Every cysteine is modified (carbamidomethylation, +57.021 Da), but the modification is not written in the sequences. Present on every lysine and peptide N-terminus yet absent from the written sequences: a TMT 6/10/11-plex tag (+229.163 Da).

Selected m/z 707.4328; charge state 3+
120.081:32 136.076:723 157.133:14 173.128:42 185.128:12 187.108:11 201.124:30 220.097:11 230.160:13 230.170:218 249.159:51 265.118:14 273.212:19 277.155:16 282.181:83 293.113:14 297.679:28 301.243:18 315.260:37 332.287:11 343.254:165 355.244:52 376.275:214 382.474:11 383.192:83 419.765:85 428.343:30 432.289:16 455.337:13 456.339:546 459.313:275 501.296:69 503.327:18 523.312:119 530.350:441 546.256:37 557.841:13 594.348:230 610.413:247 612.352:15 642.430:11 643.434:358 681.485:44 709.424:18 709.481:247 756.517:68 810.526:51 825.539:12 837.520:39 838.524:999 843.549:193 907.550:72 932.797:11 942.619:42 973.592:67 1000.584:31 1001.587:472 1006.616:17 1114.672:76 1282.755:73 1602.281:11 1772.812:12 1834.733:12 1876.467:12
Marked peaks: 376.275 -> y1, 523.312 -> y2, 594.348 -> y3, 297.679 -> y3++, 907.550 -> y6, 1006.616 -> y7, 1282.755 -> y9, 343.254 -> b1, 456.339 -> b2, 610.413 -> b4, 709.481 -> b5, 838.524 -> b6, 1001.587 -> b7, 1114.672 -> b8, 459.313 -> y2-CH4SO, 530.350 -> y3-CH4SO, 643.434 -> y4-CH4SO, 756.517 -> y5-CH4SO, 843.549 -> y6-CH4SO, 942.619 -> y7-CH4SO, 315.260 -> a1, 428.343 -> a2, 681.485 -> a5, 810.526 -> a6, 973.592 -> a7, 157.133 -> internal-IA-CO, 173.128 -> internal-SI-CO, 185.128 -> internal-IA, 187.108 -> internal-VS, 201.124 -> internal-SI, 249.159 -> internal-YL-CO, 265.118 -> internal-EY-CO, 277.155 -> internal-YL, 293.113 -> internal-EY, 383.192 -> internal-PGVE, 546.256 -> internal-PGVEY, 136.076 -> imm(Y), 230.170 -> tag ion
Top hit: LIPGVEYLVSIIAM[Oxidation]K
Match probability: 0.99
Molecular formula: C94[13C]8H172N18[15N]2O25S
Monoisotopic mass: 2119.2732 Da
Explained intensity: 91%
Observed mass: 2119.277 Da

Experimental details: Sample from Homo sapiens. Protein cleavage by trypsin. The instrument was Q Exactive, and the fragmentation method was HCD.